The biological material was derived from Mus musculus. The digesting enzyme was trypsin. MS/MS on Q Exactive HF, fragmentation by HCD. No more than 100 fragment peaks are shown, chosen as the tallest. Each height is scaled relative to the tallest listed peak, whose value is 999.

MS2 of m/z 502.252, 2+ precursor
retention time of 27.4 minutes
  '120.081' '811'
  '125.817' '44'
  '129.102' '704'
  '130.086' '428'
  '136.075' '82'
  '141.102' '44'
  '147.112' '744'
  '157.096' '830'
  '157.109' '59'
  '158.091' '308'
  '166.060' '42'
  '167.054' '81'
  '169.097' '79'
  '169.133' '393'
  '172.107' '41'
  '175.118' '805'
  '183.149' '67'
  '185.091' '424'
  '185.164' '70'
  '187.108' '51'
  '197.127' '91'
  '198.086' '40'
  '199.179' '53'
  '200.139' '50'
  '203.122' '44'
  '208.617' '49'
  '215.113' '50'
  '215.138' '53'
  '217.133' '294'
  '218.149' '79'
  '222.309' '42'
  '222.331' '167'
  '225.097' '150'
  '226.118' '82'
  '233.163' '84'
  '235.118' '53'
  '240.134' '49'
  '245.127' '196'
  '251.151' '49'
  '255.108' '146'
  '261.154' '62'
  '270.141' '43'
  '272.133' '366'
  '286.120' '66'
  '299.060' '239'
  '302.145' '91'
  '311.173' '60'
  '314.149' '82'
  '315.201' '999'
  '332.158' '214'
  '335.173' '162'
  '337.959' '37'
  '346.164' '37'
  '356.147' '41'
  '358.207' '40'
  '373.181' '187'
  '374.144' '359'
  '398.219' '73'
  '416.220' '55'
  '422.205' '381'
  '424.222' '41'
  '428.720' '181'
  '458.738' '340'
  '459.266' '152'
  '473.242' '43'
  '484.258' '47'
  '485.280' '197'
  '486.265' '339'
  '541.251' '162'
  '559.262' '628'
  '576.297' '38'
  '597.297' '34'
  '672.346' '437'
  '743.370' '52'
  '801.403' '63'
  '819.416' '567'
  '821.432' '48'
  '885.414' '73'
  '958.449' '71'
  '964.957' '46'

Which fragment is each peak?
y1	147.112
y3	335.173
y4	422.205
y5	559.262
y6	672.346
y7	819.416
y8 2+	458.738
b2	185.091
b3	332.158
y1-H2O	129.102
y1-NH3	130.086
y5-H2O	541.251
y7-H2O	801.403
b3-H2O	314.149
a2	157.096
internal PF-CO	217.133
internal HS	225.097
internal PF	245.127
internal LH	251.151
internal FLH	398.219
Imm-F	120.081

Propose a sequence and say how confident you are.
SPFLHSGMK [99%]

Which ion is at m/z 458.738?
What appears at m/z 458.738 is y8 2+, namely the last 8 residues (PFLHSGMK), charge 2+.

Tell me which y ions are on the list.
y1, y3, y4, y5, y6, y7 and y8.